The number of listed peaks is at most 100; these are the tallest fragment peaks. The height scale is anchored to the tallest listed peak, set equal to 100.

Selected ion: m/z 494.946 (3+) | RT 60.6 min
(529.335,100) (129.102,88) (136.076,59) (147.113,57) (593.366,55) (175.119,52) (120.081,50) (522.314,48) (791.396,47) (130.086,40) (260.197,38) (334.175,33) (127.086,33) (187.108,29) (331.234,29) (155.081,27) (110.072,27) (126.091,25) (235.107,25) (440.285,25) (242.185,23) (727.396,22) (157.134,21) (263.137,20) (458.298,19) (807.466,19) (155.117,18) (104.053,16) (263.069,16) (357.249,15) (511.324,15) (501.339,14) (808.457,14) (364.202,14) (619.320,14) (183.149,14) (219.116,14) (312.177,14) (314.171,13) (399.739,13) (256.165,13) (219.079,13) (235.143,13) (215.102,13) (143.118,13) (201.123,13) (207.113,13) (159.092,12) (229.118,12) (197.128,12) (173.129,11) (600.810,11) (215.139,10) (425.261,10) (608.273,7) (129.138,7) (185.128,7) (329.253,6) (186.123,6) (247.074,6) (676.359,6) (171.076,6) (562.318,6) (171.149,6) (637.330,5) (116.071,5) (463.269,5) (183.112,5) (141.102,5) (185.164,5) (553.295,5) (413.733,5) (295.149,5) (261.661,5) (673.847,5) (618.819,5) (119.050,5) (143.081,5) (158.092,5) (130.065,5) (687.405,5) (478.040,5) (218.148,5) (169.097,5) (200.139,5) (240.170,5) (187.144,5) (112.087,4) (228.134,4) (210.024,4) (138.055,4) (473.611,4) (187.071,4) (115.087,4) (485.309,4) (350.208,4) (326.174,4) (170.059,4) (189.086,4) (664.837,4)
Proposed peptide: K[Dimethyl]TVTAM[Oxidation]DVVYALK
Posterior probability: 0.90
Runners-up: none
Modifications: dimethylation on K1 and oxidation on M6 | Theoretical neutral mass: 1481.8164 Da | Backbone bonds with an ion: 9 of 12 | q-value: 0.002 | Protein: Histone H4 (PANT1444_LOCUS17313, A0A7S0NAG5) | Species: Phaeocystis antarctica | Observed mass: 1481.816 Da
What each peak is: 147.113 -> y1 | 260.197 -> y2 | 331.234 -> y3 | 593.366 -> y5 | 807.466 -> y7 | 357.249 -> b3 | 458.298 -> b4 | 529.335 -> b5 | 791.396 -> b7 | 129.102 -> y1-H2O | 130.086 -> y1-NH3 | 242.185 -> y2-H2O | 240.170 -> b2-H2O | 440.285 -> b4-H2O | 511.324 -> b5-H2O | 256.165 -> b5-H2O++ | 727.396 -> b7-CH4SO | 129.138 -> a1 | 329.253 -> a3 | 501.339 -> a5 | 473.611 -> parent-CH4SO+++ | 314.171 -> internal DVV | 334.175 -> internal VYA | 104.053 -> Imm-M | 136.076 -> Imm-Y

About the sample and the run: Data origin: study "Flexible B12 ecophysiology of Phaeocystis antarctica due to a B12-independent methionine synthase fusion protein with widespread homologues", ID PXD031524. Species sampled: Phaeocystis antarctica. Digestion: trypsin. Instrument | Q Exactive.